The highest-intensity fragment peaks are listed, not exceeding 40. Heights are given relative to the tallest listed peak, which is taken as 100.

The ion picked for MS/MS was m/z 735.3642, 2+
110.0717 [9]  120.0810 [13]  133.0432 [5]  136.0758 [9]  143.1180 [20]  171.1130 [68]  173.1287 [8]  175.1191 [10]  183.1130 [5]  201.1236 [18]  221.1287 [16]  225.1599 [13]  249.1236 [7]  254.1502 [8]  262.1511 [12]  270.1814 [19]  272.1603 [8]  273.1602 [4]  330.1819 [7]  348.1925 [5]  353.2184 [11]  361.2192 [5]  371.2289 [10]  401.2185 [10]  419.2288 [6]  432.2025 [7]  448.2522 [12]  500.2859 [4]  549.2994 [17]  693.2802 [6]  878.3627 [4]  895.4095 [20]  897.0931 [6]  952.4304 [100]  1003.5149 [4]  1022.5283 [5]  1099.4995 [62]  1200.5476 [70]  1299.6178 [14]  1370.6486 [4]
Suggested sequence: VAVTFGC(cam)WTSVSR (almost certain)
Mods: carbamidomethylation on C7; Calculated monoisotopic mass: 1468.7133 Da; Mass error: +0.4 ppm; Matched intensity: 88%; Observed mass: 1468.714 Da; Residues whose order the peaks leave open: C7-W8
Annotation:
175.12 y1
262.15 y2
361.22 y3
448.25 y4
549.30 y5
895.41 y7
952.43 y8
1099.50 y9
1200.55 y10
1299.62 y11
1370.65 y12
171.11 b2
270.18 b3
371.23 b4
353.22 b4-H2O
500.29 b5-H2O
143.12 a2
173.13 internal-VT-CO
183.11 internal-VT-H2O
201.12 internal-VT
221.13 internal-TF-CO
249.12 internal-TF
254.15 internal-AVT-H2O
272.16 internal-AVT
330.18 internal-VTF-H2O
348.19 internal-VTF
419.23 internal-AVTF
120.08 immonium F
133.04 immonium C(cam)

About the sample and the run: The biological material was derived from Cupriavidus necator H16. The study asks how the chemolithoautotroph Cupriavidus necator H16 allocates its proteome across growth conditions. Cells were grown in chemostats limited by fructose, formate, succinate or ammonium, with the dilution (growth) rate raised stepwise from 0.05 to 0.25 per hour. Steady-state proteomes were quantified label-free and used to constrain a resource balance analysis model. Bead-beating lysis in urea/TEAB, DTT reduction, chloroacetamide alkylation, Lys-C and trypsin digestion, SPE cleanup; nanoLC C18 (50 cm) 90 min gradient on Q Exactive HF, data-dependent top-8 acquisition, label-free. Conditions of this sample: strain: H16 (DSM 428); genome: GCA_000009285.2; material: whole cells; setting: chemostat steady state; medium: minimal medium, ammonium limitation (fructose carbon source); dilution rate: 0.25 per hour. Digestion protease: trypsin. Precursors were fragmented using HCD; instrument: Q Exactive HF.